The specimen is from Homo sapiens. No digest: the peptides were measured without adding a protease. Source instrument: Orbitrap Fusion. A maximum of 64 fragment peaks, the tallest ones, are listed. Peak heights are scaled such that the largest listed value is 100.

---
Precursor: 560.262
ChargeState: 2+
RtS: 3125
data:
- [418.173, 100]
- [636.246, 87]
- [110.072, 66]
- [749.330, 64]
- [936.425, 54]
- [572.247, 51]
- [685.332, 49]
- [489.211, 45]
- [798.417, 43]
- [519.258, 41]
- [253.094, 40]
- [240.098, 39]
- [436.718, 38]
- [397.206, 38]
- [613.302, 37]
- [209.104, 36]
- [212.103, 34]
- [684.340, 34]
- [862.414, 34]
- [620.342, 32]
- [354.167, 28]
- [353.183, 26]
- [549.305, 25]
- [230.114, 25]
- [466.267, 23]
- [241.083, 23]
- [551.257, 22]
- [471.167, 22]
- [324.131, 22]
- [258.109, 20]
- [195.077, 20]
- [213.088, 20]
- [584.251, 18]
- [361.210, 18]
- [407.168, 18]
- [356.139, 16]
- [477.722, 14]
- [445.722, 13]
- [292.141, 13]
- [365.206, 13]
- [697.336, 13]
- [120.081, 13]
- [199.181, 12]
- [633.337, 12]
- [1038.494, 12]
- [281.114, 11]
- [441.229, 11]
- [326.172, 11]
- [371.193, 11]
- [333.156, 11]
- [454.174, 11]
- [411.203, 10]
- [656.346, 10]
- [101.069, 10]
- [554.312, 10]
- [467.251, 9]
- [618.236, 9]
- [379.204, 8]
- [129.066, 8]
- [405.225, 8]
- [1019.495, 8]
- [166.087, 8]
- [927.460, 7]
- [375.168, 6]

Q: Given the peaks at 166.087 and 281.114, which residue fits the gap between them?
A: The spacing comes out at 115.027. That corresponds to aspartate (D), residue mass 115.027.

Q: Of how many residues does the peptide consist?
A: 9 residues long.

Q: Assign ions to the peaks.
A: 166.087 y(1) +F | 281.114 y(2) +D | 418.173 y(3) +H | 489.211 y(4) +A | 636.246 y(5) +M(+15.99) | 749.330 y(6) +L | 375.168 y(6) 2+ | 862.414 y(7) +L | 258.109 b(2) +QE | 371.193 b(3) +L | 477.722 b(8) 2+ | 572.247 y(5)-CH4SO | 618.236 y(5)-H2O | 685.332 y(6)-CH4SO | 798.417 y(7)-CH4SO | 927.460 y(8)-CH4SO | 240.098 b(2)-H2O | 241.083 b(2)-NH3 | 353.183 b(3)-H2O | 354.167 b(3)-NH3 | 466.267 b(4)-H2O | 467.251 b(4)-NH3 | 613.302 b(5)-H2O | 684.340 b(6)-H2O | 411.203 b(7)-H2O 2+ | 936.425 b(8)-H2O | 230.114 a(2) | 551.257 p-H2O 2+ | 209.104 internal AH | 253.094 internal HD | 324.131 internal AHD | 356.139 internal M(+15.99)AH | 471.167 internal M(+15.99)AHD | 110.072 H immonium | 120.081 F immonium

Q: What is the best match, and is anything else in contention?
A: QELLM(+15.99)AHDF 0.99

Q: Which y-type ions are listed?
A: y1, y2, y3, y4, y5, y6 and y7.

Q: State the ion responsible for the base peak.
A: The identity of the m/z 418.173 peak is y(3): the last 3 residues (HDF), charge 1+.

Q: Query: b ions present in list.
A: b2, b3 and b8.

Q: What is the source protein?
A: EH domain-containing protein 2 (EHD2, Q9NZN4), residues 360 to 368.